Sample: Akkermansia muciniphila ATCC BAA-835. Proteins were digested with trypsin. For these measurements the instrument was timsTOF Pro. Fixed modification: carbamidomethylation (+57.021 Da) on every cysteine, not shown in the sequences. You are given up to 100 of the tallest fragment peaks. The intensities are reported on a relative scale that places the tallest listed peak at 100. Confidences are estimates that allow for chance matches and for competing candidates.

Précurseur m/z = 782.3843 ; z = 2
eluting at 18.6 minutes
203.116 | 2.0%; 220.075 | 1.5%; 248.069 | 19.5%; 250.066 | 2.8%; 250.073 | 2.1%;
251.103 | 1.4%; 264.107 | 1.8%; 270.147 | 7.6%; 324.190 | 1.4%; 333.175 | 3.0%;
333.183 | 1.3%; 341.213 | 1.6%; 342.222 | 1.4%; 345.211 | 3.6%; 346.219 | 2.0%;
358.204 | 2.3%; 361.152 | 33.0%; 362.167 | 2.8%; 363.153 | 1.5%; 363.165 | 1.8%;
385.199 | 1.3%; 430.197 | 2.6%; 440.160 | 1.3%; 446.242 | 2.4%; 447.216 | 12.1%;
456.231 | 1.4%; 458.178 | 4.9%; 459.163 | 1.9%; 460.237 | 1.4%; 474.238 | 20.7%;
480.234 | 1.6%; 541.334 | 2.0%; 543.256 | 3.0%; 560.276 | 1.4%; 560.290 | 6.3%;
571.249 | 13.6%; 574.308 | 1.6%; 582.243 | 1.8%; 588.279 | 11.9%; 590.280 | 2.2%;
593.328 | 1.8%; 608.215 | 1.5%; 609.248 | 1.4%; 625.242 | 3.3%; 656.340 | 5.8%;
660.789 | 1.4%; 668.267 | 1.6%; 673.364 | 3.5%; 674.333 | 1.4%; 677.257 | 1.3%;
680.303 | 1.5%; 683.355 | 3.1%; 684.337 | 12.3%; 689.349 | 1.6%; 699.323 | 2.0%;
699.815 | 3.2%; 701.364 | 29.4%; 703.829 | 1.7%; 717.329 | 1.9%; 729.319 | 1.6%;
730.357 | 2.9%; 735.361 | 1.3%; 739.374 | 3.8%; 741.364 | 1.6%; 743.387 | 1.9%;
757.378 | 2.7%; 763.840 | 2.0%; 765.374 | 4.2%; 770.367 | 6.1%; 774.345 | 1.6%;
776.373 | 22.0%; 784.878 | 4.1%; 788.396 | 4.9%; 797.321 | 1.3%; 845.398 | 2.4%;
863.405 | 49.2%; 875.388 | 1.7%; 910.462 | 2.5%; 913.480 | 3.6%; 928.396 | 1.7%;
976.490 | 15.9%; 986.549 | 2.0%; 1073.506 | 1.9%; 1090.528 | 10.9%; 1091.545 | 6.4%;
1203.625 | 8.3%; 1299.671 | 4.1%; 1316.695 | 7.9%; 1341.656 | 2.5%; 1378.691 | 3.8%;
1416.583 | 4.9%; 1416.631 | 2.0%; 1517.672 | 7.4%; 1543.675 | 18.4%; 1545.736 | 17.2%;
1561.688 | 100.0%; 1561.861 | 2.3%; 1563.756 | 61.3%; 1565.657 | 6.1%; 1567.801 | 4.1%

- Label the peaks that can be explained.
  333.175 → y(3)
447.216 → y(4)
689.349 → y(6)
776.373 → y(7)
863.405 → y(8)
976.490 → y(9)
1090.528 → y(10)
1203.625 → y(11)
1316.695 → y(12)
248.069 → b(2)
361.152 → b(3)
474.238 → b(4)
588.279 → b(5)
701.364 → b(6)
788.396 → b(7)
430.197 → y(4)-NH3
845.398 → y(8)-H2O
480.234 → y(9)-NH3^2
1073.506 → y(10)-NH3
1299.671 → y(12)-NH3
730.357 → y(13)-NH3^2
456.231 → b(4)-H2O
571.249 → b(5)-NH3
683.355 → b(6)-H2O
684.337 → b(6)-NH3
220.075 → a(2)
446.242 → a(4)
673.364 → a(6)
1563.756 → prec

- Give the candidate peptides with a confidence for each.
  1. SCILNLSSELNEGK (99%)

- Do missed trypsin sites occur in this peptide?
  No.

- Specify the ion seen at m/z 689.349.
  m/z 689.349 is identified as y(6), representing the last 6 residues (ELNEGK), charge 1+.

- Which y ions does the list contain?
  y3, y4, y6, y7, y8, y9, y10, y11 and y12.

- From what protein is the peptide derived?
  Transcriptional regulator, MarR family (Amuc_1701, B2UM75), residues 21 to 34.